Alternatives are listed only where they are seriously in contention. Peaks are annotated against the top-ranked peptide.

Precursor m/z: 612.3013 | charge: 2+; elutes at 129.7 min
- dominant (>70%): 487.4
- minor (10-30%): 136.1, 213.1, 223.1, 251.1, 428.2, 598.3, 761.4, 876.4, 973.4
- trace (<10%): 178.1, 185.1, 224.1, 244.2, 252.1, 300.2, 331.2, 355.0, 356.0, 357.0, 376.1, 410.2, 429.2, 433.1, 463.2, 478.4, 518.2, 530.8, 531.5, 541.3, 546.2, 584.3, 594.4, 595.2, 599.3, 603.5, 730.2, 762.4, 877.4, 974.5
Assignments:
  244.2 y2
  331.2 y3
  428.2 y4
  541.3 y5
  598.3 y6
  761.4 y7
  876.4 y8
  973.4 y9
  487.4 y9²⁺
  530.8 y10²⁺
  251.1 b2
  463.2 b4
  410.2 y4-H2O
  478.4 y9-H2O²⁺
  223.1 a2
  603.5 p-H2O²⁺
  429.2 y4 M+1
  599.3 y6 M+1
  762.4 y7 M+1
  877.4 y8 M+1
  974.5 y9 M+1
Interpretation: YSPDYGIPSPK - 0.50; or YSPDYGLPSPK - 0.50
Measured neutral mass: 1222.588 Da

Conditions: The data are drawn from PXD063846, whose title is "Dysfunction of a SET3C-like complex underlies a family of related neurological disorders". The sample under study is from Mus musculus. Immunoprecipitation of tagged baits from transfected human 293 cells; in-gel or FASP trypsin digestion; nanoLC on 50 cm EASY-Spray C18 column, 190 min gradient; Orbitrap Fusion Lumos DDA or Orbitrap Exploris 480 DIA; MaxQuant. Recorded for this sample: material: cells; treatment: bait: wild-type EGFP-ANKRD11. Protein cleavage by trypsin. How were the ions fragmented? By HCD. MS2 resolution: low (0.5 m/z tolerance).